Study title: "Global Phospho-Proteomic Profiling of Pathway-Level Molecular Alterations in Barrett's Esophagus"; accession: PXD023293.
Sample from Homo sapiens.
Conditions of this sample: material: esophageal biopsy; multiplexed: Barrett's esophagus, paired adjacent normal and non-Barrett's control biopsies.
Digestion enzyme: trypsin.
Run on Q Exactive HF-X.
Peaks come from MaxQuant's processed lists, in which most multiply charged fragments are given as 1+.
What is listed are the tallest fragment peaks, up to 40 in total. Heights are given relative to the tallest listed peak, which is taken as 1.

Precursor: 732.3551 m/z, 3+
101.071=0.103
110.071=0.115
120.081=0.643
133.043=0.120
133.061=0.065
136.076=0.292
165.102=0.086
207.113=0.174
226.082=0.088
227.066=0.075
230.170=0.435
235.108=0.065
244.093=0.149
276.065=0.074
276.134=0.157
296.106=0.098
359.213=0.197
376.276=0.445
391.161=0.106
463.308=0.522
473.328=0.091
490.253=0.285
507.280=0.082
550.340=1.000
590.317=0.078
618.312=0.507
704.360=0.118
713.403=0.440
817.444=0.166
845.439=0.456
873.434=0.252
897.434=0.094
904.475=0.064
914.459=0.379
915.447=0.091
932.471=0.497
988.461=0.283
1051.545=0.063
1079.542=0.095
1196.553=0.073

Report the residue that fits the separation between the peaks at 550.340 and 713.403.
Between the peaks lies a gap of 163.063, matching tyrosine (Y), for which the residue mass is 163.063.

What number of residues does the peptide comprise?
It contains 14 residues.

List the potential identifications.
  [TMT6plex]-EMQNLSFQDC[Carbamidomethyl]YSSK[TMT6plex], 99%

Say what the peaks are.
immonium Q at 101.071; immonium F at 120.081; immonium C(cam) at 133.043; immonium Y at 136.076; int(SF-CO) at 207.113; cleaved tag at 230.170; int(SF) at 235.108; int(QD) at 244.093; int(DC[Carbamidomethyl]) at 276.065; int(FQ) at 276.134; b1 at 359.213; y1 at 376.276; int(FQD) at 391.161; y2 at 463.308; b2 at 490.253; y3 at 550.340; a3 at 590.317; b3 at 618.312; y4 at 713.403; a5 at 817.444; b5 at 845.439; y5 at 873.434; a6 at 904.475; b6-H2O at 914.459; b6-NH3 at 915.447; b6 at 932.471; y6 at 988.461; a7 at 1051.545; b7 at 1079.542

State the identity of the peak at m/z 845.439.
Ion: b5. m/z: 845.439. Corresponds to the first 5 residues (EMQNL), charge 1+.

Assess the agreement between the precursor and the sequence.
That is an error of -0.3 ppm, since the calculated m/z is 732.3553.

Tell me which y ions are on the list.
y1, y2, y3, y4, y5 and y6.